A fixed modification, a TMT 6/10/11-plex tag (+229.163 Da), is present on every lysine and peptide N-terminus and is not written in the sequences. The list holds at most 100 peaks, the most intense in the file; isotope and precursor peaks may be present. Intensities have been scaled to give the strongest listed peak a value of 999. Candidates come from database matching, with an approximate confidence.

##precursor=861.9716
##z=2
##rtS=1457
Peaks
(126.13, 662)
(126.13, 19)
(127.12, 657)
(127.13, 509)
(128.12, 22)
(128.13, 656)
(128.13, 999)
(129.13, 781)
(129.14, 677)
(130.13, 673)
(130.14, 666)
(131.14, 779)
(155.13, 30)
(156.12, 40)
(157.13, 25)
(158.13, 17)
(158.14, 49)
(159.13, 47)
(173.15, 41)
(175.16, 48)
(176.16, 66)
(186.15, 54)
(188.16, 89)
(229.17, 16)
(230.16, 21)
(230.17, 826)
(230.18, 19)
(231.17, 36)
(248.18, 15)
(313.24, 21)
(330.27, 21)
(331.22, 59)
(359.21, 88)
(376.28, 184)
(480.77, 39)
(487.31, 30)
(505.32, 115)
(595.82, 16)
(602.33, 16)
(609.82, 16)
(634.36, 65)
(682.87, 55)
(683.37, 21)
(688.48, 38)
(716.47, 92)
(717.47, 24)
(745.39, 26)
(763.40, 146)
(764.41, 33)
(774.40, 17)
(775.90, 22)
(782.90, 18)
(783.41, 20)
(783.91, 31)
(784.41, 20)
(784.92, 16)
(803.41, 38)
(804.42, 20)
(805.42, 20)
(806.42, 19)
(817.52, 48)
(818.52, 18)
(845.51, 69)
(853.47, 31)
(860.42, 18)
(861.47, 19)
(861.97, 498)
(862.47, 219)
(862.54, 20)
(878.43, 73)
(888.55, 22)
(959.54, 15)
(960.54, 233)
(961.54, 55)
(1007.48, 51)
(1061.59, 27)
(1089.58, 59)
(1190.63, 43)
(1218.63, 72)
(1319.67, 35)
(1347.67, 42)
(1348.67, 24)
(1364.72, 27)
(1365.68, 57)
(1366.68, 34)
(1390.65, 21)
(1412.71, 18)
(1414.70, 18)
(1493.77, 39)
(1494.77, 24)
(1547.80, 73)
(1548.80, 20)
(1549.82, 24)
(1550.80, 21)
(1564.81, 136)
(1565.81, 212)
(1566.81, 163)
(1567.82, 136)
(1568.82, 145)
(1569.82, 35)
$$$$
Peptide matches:
1) EKEDEEEK [99%]
Formula: C65[13C]12H126N13[15N]3O27; Bond coverage: 7 of 7; Measured neutral mass: 1721.929 Da
Assigned peaks: 128.13 [reporter ion] | 230.17 [cleaved tag] | 129.13 [reporter ion] | 131.14 [reporter ion] | 129.14 [reporter ion] | 130.13 [reporter ion] | 130.14 [reporter ion] | 126.13 [reporter ion] | 127.12 [reporter ion] | 128.13 [reporter ion] | 127.13 [reporter ion] | 861.97 [p++] | 960.54 [b4] | 862.47 [p++ M+1] | 376.28 [y1] | 763.40 [y4] | 505.32 [y2] | 716.47 [b2] | 359.21 [b1] | 878.43 [y5] | 1218.63 [b6] | 845.51 [b3] | 634.36 [y3] | 1089.58 [b5] | 331.22 [a1] | 682.87 [y7++] | 961.54 [b4 M+1] | 1007.48 [y6] | 817.52 [a3] | 1190.63 [a6] | 1347.67 [b7] | 480.77 [b4++] | 688.48 [a2] | 231.17 [cleaved tag M+1] | 1319.67 [a7] | 764.41 [y4 M+1] | 853.47 [p-NH3++] | 487.31 [y2-H2O] | 1061.59 [a5] | 1364.72 [y7] | 745.39 [y4-H2O] | 717.47 [b2 M+1] | 1348.67 [b7 M+1] | 128.12 [reporter ion] | 683.37 [y7++ M+1] | 126.13 [reporter ion] | 818.52 [a3 M+1] | 602.33 [int(KED)] | 609.82 [b6++]

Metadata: The sample is from Lathyrus oleraceus subsp. oleraceus. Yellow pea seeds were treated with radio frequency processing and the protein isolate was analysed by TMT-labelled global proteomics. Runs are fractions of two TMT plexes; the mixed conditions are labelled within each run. Sample details: material: seed protein isolate. The sample was digested using trypsin. The measurements used Q Exactive as the mass spectrometer and HCD for fragmentation.